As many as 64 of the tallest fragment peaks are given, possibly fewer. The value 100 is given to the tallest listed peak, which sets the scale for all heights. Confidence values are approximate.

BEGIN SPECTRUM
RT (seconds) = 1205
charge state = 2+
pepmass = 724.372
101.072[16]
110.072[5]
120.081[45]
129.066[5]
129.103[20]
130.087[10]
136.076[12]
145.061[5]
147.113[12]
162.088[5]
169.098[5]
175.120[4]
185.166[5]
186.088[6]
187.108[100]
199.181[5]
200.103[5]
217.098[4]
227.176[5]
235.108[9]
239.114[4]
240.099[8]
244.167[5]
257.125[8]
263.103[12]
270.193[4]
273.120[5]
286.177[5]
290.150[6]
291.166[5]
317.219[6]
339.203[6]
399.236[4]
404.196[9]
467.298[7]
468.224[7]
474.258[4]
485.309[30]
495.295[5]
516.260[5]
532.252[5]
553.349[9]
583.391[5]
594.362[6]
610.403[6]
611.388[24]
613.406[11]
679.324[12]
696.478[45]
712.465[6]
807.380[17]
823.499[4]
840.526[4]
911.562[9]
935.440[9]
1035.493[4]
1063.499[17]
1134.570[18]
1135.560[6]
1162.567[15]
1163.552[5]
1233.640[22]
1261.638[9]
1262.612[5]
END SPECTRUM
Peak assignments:
101.072: Imm-Q
136.076: Imm-Y
169.098: y_2-H2O
187.108: y_2
270.193: b_2
286.177: y_3
404.196: b_6++
468.224: b_7++
516.260: b_4
532.252: b_8++
679.324: b_5
807.380: b_6
935.440: b_7
1063.499: b_8
1134.570: a_9
1162.567: b_9
1233.640: a_10
1261.638: b_10
Match: LRDMYQQQVVPA
Confidence: 99%
Modifications: none
Theoretical neutral mass: 1446.7289 Da
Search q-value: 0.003
From protein: Large ribosomal subunit protein uL5 (rplE, A0A0K2G9J7)
Residues: 40-51
Taxon: Nitrospira moscoviensis
Neutral mass: 1446.729 Da
Termini: one end was not made by the enzyme

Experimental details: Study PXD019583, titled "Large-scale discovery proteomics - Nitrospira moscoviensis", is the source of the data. This sample is of Nitrospira moscoviensis origin. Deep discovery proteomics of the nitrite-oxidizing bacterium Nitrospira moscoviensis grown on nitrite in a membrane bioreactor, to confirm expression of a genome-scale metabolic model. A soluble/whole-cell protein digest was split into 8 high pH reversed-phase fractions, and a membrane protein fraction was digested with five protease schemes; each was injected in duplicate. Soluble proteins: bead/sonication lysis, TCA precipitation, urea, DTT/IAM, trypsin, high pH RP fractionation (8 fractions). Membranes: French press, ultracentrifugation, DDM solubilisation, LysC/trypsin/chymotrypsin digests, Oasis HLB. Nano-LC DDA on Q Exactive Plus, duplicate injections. Conditions of this sample: strain: M-1; genome: NZ_CP011801.1; material: cells; medium: NOB mineral salts medium with nitrite; setting: membrane bioreactor, steady state; extract: membrane protein fraction (DDM solubilised). Enzyme: trypsin.